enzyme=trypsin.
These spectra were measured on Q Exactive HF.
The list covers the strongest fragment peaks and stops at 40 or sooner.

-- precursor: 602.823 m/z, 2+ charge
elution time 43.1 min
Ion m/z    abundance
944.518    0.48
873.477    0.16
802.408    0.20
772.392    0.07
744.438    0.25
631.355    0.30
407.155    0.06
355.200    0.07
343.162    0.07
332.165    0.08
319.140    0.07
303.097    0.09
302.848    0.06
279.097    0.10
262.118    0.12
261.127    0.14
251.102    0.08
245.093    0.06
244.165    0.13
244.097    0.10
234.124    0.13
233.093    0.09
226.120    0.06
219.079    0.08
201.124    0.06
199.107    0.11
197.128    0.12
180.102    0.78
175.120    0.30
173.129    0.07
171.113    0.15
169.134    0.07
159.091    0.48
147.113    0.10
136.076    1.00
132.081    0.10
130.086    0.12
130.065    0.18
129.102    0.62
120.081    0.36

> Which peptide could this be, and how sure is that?
1) LM[+15.9949]AELGTNAIR (confidence 0.99)

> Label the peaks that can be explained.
{"y1": 175.120, "y6": 631.355, "y7": 744.438, "y8": 873.477, "y9": 944.518, "b2": 261.127, "b3": 332.165, "b2-CH4SO": 197.128}

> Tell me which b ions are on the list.
b2 and b3.

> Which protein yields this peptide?
1,3-beta-glucanosyltransferase (IFM46972_04981, A0A8H3NSA7, Aspergillus udagawae), residues 71 to 81; number of other genes with the same peptide: 6.

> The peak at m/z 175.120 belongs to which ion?
Assignment for m/z 175.120: y1, i.e. the last residue (R), charge 1+.